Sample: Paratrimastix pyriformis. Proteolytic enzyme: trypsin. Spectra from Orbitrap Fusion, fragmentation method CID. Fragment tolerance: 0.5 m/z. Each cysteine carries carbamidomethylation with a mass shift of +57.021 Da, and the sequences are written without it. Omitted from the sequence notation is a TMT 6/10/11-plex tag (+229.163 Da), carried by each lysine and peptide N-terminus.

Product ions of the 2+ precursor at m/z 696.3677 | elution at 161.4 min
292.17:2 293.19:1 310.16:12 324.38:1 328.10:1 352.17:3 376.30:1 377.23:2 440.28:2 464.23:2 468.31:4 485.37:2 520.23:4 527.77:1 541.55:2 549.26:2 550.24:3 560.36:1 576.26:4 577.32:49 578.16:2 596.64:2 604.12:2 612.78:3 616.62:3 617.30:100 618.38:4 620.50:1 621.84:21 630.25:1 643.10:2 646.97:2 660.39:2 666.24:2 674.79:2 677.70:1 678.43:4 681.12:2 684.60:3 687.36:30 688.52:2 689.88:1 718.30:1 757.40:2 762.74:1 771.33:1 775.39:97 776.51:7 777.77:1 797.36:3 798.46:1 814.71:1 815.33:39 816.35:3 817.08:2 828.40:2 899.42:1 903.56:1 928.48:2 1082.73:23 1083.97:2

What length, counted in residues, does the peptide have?
10 amino acid residues.

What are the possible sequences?
FSIPTPPICM [firm]

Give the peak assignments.
617.30 (y5) | 775.39 (b5) | 577.32 (b3) | 815.33 (y7) | 687.36 (prec-H2O²⁺) | 1082.73 (b8) | 310.16 (y2) | 776.51 (b5 iso1) | 618.38 (y5 iso1) | 520.23 (y4) | 797.36 (y7-H2O) | 816.35 (y7 iso1) | 292.17 (y2-H2O) | 549.26 (a3) | 578.16 (b3 iso1) | 798.46 (y7-H2O iso1)

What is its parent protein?
dihydropyrimidine dehydrogenase (NADP(+)) (PAPYR_2780, A0ABQ8UP25), residues 502 to 511.

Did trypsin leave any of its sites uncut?
None were missed.

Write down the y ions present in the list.
y2, y4, y5 and y7.